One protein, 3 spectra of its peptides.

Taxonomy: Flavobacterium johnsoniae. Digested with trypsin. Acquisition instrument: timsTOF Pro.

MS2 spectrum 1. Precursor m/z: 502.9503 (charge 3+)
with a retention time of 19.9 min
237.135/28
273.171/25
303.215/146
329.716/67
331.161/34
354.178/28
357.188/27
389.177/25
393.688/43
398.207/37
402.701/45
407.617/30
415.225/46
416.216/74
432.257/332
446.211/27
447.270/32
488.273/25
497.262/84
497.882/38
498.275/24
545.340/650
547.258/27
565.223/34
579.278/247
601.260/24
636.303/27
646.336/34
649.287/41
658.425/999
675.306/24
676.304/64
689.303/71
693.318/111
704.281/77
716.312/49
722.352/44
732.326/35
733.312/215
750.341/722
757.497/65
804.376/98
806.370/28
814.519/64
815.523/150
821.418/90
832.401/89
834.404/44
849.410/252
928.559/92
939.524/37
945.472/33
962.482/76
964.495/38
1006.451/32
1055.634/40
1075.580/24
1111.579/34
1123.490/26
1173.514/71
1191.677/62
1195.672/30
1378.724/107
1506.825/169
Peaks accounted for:
| m/z | ion |
|---|---|
| 303.215 | y2 |
| 432.257 | y3 |
| 545.340 | y4 |
| 273.171 | y4²⁺ |
| 658.425 | y5 |
| 329.716 | y5²⁺ |
| 757.497 | y6 |
| 814.519 | y7 |
| 928.559 | y8 |
| 1378.724 | y12 |
| 416.216 | b4 |
| 579.278 | b5 |
| 693.318 | b6 |
| 750.341 | b7 |
| 849.410 | b8 |
| 1075.580 | b10 |
| 415.225 | y3-NH3 |
| 398.207 | b4-H2O |
| 675.306 | b6-H2O |
| 732.326 | b7-H2O |
| 733.312 | b7-NH3 |
| 945.472 | b9-NH3 |
| 722.352 | a7 |
| 821.418 | a8 |
| 1506.825 | prec |
Potential peptides:
1. KGETYNGVLLEKR (near certain)

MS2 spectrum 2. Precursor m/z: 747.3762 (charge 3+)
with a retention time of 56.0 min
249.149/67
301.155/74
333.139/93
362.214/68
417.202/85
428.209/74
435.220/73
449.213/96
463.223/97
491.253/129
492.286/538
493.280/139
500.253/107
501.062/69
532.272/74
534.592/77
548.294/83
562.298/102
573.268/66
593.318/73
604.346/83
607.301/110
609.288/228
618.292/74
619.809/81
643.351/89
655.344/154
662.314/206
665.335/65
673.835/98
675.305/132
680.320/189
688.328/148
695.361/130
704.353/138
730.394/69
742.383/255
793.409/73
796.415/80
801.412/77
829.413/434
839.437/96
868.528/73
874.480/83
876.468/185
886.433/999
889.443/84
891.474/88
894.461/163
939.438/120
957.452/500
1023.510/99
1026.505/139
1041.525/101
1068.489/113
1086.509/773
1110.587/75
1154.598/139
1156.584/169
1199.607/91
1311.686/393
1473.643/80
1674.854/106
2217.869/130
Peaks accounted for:
| m/z | ion |
|---|---|
| 492.286 | y4 |
| 655.344 | y5 |
| 742.383 | y6 |
| 829.413 | y7 |
| 886.433 | y8 |
| 957.452 | y9 |
| 1086.509 | y10 |
| 1199.607 | y11 |
| 673.835 | y12²⁺ |
| 333.139 | b4 |
| 609.288 | b6 |
| 680.320 | b7 |
| 793.409 | b8 |
| 894.461 | b9 |
| 1041.525 | b10 |
| 1154.598 | b11 |
| 1068.489 | y10-H2O |
| 889.443 | y16-NH3²⁺ |
| 428.209 | b5-H2O |
| 662.314 | b7-H2O |
| 1023.510 | b10-H2O |
| 491.253 | int. TFLE |
Potential peptides:
1. SSASIYALTFLEAGSSYPTFK (near certain)

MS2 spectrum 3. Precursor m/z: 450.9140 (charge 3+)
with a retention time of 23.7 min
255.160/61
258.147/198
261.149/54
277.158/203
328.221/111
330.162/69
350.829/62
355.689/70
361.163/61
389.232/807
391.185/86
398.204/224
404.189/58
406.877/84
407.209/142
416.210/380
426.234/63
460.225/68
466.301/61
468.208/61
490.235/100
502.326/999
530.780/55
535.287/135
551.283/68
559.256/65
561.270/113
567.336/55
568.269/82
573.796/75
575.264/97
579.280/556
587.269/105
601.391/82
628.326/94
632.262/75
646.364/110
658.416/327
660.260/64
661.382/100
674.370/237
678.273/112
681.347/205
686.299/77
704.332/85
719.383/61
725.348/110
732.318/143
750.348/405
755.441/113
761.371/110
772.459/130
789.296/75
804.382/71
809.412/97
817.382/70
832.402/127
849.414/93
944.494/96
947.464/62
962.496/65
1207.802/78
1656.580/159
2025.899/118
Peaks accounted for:
| m/z | ion |
|---|---|
| 502.326 | y4 |
| 601.391 | y5 |
| 658.416 | y6 |
| 772.459 | y7 |
| 579.280 | b5 |
| 750.348 | b7 |
| 849.414 | b8 |
| 962.496 | b9 |
| 258.147 | y2-H2O |
| 398.204 | b4-H2O |
| 561.270 | b5-H2O |
| 944.494 | b9-H2O |
| 551.283 | a5 |
Potential peptides:
1. KGETYNGVLLEK (near certain)

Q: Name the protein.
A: Beta-barrel assembly machine subunit BamA (SAMN05444388_101222, A0A1M5G2H4).

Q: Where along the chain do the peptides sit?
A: KGETYNGVLLEK (322-333), KGETYNGVLLEKR (322-334), SSASIYALTFLEAGSSYPTFK (835-855).

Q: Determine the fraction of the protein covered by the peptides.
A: The peptides include 34 of the 912 residues of the protein (4%).